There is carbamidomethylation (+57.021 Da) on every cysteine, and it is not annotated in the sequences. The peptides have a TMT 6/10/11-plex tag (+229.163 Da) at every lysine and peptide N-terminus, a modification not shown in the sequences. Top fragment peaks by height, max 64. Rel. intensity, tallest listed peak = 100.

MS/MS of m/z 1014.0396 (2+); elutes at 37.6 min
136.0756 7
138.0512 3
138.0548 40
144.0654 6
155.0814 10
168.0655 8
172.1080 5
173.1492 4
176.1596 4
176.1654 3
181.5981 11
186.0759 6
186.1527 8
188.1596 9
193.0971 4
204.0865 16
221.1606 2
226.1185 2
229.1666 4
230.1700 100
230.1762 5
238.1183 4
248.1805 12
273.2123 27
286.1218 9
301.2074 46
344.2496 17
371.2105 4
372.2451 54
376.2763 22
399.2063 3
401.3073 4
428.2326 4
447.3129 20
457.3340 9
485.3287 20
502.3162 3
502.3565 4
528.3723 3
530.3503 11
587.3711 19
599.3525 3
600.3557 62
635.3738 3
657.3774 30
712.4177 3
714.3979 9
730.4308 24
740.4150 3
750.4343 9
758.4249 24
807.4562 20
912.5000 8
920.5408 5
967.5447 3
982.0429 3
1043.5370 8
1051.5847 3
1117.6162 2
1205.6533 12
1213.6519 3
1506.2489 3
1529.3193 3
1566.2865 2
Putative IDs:
1) AALDGTPGMIGYGM(+15.99)AK | favoured, 80%
2) AALDGTPGM(+15.99)IGYGMAK | outside chance, 15%
Source protein: Dihydropteridine reductase (Qdpr, P11348)
Location: 136-151
Precursor neutral mass: 2026.065 Da
Peak assignments under the best match: imm Y = 136.0756 | int(PG) = 155.0814 | cleaved tag = 230.1700 | a1 = 273.2123 | int(PGM) = 286.1218 | b1 = 301.2074 | a2 = 344.2496 | b2 = 372.2451 | y1 = 376.2763 | int(PGMI) = 399.2063 | y2 = 447.3129 | a3 = 457.3340 | b3 = 485.3287 | y3-CH4SO = 530.3503 | y4-CH4SO = 587.3711 | b4 = 600.3557 | b5 = 657.3774 | a6 = 730.4308 | b6-H2O = 740.4150 | y5-CH4SO = 750.4343 | b6 = 758.4249 | y6-CH4SO = 807.4562 | b8 = 912.5000 | y7-CH4SO = 920.5408 | precursor-CH4SO^2 = 982.0429 | b9 = 1043.5370 | y8-CH4SO = 1051.5847 | y10-CH4SO = 1205.6533 | b11 = 1213.6519

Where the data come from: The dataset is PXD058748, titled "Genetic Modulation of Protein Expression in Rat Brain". Sample organism: Rattus norvegicus. Recorded for this sample: material: whole brain. Proteolysis: trypsin. The instrument in this experiment was Orbitrap Fusion; ions were fragmented by HCD.